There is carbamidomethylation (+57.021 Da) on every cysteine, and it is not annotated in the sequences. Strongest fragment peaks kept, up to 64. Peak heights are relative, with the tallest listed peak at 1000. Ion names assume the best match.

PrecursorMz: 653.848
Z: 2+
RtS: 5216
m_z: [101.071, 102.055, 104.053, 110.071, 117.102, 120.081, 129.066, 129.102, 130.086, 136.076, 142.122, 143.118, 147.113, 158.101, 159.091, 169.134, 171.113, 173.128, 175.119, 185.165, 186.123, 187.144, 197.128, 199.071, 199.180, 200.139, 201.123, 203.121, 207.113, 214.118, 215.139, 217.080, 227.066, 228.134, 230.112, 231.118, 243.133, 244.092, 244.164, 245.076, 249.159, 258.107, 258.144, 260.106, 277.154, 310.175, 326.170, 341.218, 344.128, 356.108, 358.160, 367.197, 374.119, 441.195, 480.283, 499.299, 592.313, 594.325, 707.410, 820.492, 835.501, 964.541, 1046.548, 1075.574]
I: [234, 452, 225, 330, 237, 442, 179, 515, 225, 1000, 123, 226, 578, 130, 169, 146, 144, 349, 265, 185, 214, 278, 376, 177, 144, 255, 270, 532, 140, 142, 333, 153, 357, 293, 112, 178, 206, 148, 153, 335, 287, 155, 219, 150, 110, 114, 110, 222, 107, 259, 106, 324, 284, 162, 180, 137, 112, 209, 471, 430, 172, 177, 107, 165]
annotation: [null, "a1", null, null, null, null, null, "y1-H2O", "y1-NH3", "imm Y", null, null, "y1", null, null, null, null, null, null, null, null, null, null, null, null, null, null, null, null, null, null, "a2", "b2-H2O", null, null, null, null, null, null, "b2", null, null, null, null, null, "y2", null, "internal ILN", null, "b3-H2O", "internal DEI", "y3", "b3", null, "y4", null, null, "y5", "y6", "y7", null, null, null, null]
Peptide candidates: {"EDEIILNIGYK": "99%"}
Modifications: none | Formula: C59H95N13O20 | Intensity explained: 40% | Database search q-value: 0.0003 | Precursor neutral mass: 1305.681 Da | Order not fixed by the main ion series: E1-D2

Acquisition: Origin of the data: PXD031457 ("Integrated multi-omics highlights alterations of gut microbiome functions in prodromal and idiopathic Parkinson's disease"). Conditions of this sample: organism: human gut metagenome; material: feces. For digestion, trypsin was used. Instrument of acquisition: Q Exactive HF.